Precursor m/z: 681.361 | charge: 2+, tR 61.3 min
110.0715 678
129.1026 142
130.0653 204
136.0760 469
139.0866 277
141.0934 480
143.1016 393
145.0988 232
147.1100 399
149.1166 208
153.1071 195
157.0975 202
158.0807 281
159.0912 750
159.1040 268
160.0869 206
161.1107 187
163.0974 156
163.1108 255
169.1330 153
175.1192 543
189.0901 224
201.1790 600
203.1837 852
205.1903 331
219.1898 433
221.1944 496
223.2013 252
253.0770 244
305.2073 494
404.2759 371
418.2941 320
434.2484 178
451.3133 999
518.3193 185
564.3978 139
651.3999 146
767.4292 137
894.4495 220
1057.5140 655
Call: (+304.21)-YGLEC(+57.02)LFR
Reliability: 90%
Modified residues: an iTRAQ 8-plex tag on the N-terminus and carbamidomethylation on C5
Theoretical neutral mass: 1360.7116 Da
Matched intensity: 10%
Backbone bonds with an ion: 3 of 7
Stretches of unproven order: G2-E4, C5-F7
Peak assignments: imm. Y (136.08); y1 (175.12); b4 (767.43); y7 (894.45)

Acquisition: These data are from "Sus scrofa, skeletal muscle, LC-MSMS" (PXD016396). This sample is of Sus scrofa domesticus origin. Enzyme used for proteolysis: trypsin. Instrument used: Orbitrap Fusion. Fragmentation used: HCD.